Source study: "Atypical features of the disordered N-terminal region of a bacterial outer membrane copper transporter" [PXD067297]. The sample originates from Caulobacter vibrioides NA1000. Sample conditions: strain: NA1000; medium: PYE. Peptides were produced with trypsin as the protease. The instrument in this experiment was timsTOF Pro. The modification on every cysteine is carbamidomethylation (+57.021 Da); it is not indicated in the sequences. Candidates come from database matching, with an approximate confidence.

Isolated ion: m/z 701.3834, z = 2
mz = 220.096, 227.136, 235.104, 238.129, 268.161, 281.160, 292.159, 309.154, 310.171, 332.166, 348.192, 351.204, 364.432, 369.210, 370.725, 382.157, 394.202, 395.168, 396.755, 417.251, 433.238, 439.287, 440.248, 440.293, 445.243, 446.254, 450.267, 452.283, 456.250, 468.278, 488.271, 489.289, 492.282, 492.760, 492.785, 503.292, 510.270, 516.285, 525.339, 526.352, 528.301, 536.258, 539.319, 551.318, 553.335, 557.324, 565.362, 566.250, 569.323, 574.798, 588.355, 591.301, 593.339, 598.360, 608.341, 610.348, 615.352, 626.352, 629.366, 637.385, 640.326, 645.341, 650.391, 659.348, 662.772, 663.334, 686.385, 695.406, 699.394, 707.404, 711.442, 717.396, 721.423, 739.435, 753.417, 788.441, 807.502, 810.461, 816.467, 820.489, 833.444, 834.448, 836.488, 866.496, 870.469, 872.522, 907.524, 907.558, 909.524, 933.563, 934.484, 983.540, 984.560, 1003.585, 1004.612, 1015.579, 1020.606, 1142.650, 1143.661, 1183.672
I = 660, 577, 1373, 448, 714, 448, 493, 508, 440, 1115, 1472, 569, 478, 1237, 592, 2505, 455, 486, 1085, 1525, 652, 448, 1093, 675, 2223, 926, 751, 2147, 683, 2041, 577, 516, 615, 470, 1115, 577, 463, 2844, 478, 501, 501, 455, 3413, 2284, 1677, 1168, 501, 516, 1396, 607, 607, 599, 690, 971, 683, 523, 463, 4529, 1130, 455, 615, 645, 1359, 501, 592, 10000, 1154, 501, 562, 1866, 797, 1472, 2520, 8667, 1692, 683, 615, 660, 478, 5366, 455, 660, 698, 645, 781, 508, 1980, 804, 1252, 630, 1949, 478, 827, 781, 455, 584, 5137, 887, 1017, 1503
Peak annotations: internal AIY (348.192), b4-H2O (351.204), b4 (369.210), y3 (382.157), internal PAIY (445.243), b5-H2O (450.267), b5 (468.278), internal PAIYA (516.285), internal PAVTGL (539.319), b6-H2O (551.318), b6 (569.323), b7-H2O (608.341), b7 (626.352), y6 (663.334), a8 (711.442), b8-H2O (721.423), b8 (739.435), y8 (833.444), b9 (836.488), b10 (907.524), y9 (934.484), b11 (1020.606), b12 (1183.672)
Rank 1: LSPAVTGLPAIYAE (confidence 99%)
Modified residues: none | Calculated monoisotopic mass: 1400.7551 Da | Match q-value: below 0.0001 | From protein: Glucose / sorbosone dehydrogenase (CCNA_01575, A0A0H3C7S1) | Position in protein: 103-116